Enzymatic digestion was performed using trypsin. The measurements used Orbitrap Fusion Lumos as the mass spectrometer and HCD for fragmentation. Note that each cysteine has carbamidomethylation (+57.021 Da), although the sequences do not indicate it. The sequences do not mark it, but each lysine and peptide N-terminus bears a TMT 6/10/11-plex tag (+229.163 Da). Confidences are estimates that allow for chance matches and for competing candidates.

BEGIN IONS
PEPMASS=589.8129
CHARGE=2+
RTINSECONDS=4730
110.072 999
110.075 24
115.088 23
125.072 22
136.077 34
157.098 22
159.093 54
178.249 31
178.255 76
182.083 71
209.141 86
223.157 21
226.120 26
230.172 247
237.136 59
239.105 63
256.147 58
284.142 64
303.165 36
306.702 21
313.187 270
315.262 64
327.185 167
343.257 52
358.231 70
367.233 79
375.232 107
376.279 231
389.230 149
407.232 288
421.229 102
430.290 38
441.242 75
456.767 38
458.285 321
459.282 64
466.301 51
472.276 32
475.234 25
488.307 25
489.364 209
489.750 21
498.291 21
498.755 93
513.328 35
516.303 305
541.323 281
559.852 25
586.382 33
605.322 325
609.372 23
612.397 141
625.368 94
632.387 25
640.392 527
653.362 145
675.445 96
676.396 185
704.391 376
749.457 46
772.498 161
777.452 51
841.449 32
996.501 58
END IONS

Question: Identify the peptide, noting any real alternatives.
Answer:
- IDM[Oxidation]VHVGY [0.99]

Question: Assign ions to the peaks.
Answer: Imm-H 110.07, Imm-Y 136.08, y1 182.08, whole tag 230.17, y2 239.11, a1 315.26, b1 343.26, b5++ 421.23, a2 430.29, b2 458.29, y4 475.23, b3-CH4SO 541.32, b3 605.32, b4-CH4SO 640.39, a4 676.40, b4 704.39, b5-CH4SO 777.45, b5 841.45

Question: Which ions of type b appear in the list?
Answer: b1, b2, b3, b4 and b5.